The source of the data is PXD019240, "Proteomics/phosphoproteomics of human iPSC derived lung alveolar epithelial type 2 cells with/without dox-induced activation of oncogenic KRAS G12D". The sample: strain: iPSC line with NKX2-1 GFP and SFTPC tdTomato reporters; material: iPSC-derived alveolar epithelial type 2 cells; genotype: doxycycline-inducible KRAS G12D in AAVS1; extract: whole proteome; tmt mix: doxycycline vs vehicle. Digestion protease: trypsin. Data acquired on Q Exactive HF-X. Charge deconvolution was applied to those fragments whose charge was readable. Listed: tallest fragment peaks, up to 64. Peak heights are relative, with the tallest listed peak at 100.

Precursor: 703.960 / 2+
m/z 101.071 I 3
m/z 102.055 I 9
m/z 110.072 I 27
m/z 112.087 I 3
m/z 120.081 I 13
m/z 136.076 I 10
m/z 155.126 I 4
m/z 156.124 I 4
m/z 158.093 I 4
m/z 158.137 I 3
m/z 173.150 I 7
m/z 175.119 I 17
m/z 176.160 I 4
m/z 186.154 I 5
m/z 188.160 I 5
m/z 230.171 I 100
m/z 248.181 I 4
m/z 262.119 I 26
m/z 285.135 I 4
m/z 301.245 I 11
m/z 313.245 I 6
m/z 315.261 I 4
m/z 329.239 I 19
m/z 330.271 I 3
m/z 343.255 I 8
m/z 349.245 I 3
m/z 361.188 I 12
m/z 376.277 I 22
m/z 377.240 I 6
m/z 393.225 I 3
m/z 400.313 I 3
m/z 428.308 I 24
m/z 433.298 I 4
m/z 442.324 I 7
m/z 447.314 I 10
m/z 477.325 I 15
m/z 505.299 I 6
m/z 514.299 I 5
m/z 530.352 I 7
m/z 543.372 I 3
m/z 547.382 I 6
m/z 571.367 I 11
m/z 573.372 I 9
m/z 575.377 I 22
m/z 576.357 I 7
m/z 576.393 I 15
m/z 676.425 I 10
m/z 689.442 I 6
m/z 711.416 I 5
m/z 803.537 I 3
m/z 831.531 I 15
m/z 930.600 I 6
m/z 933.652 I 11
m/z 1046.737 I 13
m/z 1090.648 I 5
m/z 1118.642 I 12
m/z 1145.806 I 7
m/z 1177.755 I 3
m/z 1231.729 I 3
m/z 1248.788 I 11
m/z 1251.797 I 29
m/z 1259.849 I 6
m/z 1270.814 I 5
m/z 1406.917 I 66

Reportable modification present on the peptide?
Yes. On the peptide: a TMT 6/10/11-plex tag on K5 and a TMT 6/10/11-plex tag on K8.

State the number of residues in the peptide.
Length: 8 residues.

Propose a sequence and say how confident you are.
FNVLK[TMT6plex]VTK[TMT6plex], probability 0.99

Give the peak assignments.
imm. F = 120.08, whole tag = 230.17, b2 = 262.12, b3 = 361.19, y1 = 376.28, y2 = 477.33, y3 = 576.39, a5 = 803.54, b5 = 831.53, b6 = 930.60, y4 = 933.65, y5 = 1046.74, y6 = 1145.81, y7 = 1259.85, p = 1406.92